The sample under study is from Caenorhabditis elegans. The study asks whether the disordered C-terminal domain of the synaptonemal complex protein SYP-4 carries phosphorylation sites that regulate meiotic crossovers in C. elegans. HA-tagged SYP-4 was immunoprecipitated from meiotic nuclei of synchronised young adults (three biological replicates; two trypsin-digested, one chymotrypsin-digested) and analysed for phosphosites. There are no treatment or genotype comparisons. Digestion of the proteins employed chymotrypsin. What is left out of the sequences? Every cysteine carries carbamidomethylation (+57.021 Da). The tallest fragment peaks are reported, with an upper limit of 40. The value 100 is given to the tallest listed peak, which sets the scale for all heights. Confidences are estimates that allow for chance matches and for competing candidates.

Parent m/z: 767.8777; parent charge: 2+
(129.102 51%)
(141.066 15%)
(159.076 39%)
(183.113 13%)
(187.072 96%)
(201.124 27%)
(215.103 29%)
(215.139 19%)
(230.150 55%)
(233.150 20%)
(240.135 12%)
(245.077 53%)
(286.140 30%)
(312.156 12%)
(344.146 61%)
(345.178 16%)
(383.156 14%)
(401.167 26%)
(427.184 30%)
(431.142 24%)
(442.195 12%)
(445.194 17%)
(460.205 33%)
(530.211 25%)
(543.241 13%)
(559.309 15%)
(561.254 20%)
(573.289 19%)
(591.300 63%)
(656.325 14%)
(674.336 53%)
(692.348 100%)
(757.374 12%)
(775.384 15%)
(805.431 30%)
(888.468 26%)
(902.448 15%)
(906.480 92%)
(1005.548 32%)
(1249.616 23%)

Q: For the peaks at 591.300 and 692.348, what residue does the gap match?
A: Peak-to-peak difference 101.048; matches threonine (T), residue mass 101.048.

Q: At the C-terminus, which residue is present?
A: Residue: leucine or isoleucine (L/I).

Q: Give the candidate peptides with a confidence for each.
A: GEVDEVTITKDDTL
ID confidence: secure, 99%
Not ruled out: -

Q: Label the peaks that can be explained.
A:
- a2, 159.08
- int(VT-H2O), 183.11
- b2, 187.07
- int(VT), 201.12
- int(VD), 215.10
- y2-H2O, 215.14
- int(TK), 230.15
- y2, 233.15
- int(DE), 245.08
- b3, 286.14
- int(EVD), 344.15
- int(TKD), 345.18
- b4-H2O, 383.16
- b4, 401.17
- y4-H2O, 445.19
- int(TKDD), 460.21
- b5, 530.21
- y5-H2O, 573.29
- y5, 591.30
- y6-H2O, 674.34
- y6, 692.35
- y7, 805.43
- y8-H2O, 888.47
- y8, 906.48
- y9, 1005.55
- y11, 1249.62

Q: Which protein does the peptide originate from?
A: Chaperonin homolog Hsp-60, mitochondrial (hsp-60, P50140), residues 334 to 347 (other genes whose proteins hold it: 1).

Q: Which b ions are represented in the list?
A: b2, b3, b4 and b5.

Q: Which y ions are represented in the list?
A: y2, y5, y6, y7, y8, y9 and y11.